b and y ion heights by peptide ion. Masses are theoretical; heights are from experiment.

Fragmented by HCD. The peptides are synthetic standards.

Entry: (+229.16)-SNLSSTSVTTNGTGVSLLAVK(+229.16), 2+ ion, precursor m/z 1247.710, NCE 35
1951.091	3 y18
1949.039	4 b18
1835.955	4 b17
1777.027	4 y16
1675.979	6 y15
1635.839	7 b15
1588.947	6 y14
1536.770	6 b14
1489.879	29 y13
1479.749	9 b13
1388.831	17 y12
1378.701	6 b12
1321.680	20 b11
1287.783	18 y11
1207.637	13 b10
1173.740	24 y10
1116.719	10 y9
1106.589	30 b9
1015.671	22 y8
1005.541	55 b8
958.650	8 y7
906.473	40 b7
859.581	39 y6
819.441	26 b6
772.549	15 y5
718.393	23 b5
659.465	35 y4
631.361	35 b4
546.381	67 y3
544.329	34 b3
475.344	50 y2
431.245	25 b2
376.276	100 y1
317.202	11 b1

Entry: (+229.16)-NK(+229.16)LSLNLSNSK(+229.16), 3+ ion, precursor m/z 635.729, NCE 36
1442.873	2 b9
1328.830	2 b8
1241.798	2 b7
1204.710	4 y9
1128.714	9 b6
1091.626	11 y8
1014.671	4 b5
1004.594	8 y7
901.587	7 b4
891.510	22 y6
814.555	5 b3
781.488	6 y10++
777.467	20 y5
765.456	4 b10++
721.940	8 b9++
701.471	4 b2
664.919	17 b8++
664.383	61 y4
621.403	30 b7++
577.351	26 y3
564.861	100 b6++
507.839	27 b5++
463.308	21 y2
451.297	46 b4++
407.781	17 b3++
376.276	13 y1
351.239	14 b2++
344.213	5 b1

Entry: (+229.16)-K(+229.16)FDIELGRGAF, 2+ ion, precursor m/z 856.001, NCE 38
1261.756	5 b7
1204.734	5 b6
1124.573	13 y10
1091.650	22 b5
977.505	10 y9
962.608	8 b4
862.478	100 y8
849.523	76 b3
773.461	4 b10++
749.394	8 y7
737.943	8 b9++
734.497	8 b2
709.432	16 b8++
631.381	16 b7++
620.352	58 y6
602.871	22 b6++
587.428	37 b1
546.329	64 b5++
507.267	15 y5
450.246	6 y4
237.123	5 y2
166.086	23 y1